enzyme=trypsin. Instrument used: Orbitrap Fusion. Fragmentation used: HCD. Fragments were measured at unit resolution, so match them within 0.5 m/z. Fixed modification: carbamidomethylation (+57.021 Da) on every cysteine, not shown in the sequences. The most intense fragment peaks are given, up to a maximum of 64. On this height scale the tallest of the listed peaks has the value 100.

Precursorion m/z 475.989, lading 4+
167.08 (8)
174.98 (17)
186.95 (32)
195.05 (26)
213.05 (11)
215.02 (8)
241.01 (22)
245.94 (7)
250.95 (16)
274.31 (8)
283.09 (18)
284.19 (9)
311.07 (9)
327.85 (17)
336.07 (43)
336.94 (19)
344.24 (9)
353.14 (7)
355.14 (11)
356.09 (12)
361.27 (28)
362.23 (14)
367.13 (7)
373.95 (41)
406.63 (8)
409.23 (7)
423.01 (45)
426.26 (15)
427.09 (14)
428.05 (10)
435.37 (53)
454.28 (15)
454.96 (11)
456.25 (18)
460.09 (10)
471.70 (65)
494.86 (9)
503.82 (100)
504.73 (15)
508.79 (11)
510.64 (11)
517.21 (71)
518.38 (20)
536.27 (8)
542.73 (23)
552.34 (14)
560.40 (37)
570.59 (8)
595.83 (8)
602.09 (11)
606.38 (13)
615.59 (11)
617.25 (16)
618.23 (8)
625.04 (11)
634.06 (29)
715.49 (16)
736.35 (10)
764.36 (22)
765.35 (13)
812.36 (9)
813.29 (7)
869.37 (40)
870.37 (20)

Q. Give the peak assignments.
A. y_1+ (174.98), y_2+ (274.31), y_3+ (361.27), y_4+ (460.09), y_5+ (517.21), y_6++ (327.85), y_8+ (812.36), y_8++ (406.63), y_9+ (869.37), y_9++ (435.37), y_10++ (503.82), y_10+++ (336.07), y_11++ (560.40), y_11+++ (373.95), y_12++ (634.06), y_12+++ (423.01), y_13++ (715.49), b_2-NH3+ (241.01), b_3-H2O+ (355.14), b_3-NH3+ (356.09), b_5-H2O+ (617.25), b_9-H2O++ (536.27), precursor-H2O++++ (471.70), y_5+ isotope (518.38), b_5-H2O+ isotope (618.23), y_9+ isotope (870.37)

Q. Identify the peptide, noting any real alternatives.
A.
1. QEDVYFLHGSAHGVSVR (prob. 99%)

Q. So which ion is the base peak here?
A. The identity of the m/z 503.82 peak is y_10++: the last 10 residues (HGSAHGVSVR), charge 2+.

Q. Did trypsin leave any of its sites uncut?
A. There are none.

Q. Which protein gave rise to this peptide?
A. Uncharacterized protein (HMPREF0389_00774, D6GPZ9), residues 89 to 105.

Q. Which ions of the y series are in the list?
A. y1, y2, y3, y4, y5, y6, y8, y9, y10, y11, y12 and y13.